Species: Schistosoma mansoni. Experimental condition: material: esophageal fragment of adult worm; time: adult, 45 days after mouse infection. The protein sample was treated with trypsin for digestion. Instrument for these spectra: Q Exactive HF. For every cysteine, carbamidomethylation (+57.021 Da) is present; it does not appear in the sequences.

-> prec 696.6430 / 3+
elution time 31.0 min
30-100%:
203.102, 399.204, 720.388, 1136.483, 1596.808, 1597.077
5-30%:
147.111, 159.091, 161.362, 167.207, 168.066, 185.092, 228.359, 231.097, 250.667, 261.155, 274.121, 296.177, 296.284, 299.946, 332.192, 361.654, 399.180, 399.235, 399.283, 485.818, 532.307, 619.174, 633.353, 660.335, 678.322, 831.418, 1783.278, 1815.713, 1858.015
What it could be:
1. TEDCKENTDFQSTSLANK, very likely
Mods: only the fixed ones
Chemical formula: C84H134N24O36S
Monoisotopic mass: 2086.9113 Da
Share of listed intensity explained: 30%
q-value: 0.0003
Protein match: Nebula, putative (G4M1T0)
Protein positions: 167-184
Protein's organism: Schistosoma mansoni
Residues whose order the peaks leave open: T1-E2, D3-Q11, S14-L15
Assigned peaks:
mz,ion
720.388,y7
203.102,a2
147.111,y1
261.155,y2
332.192,y3
831.418,y8-NH3
633.353,y6
231.097,b2
532.307,y5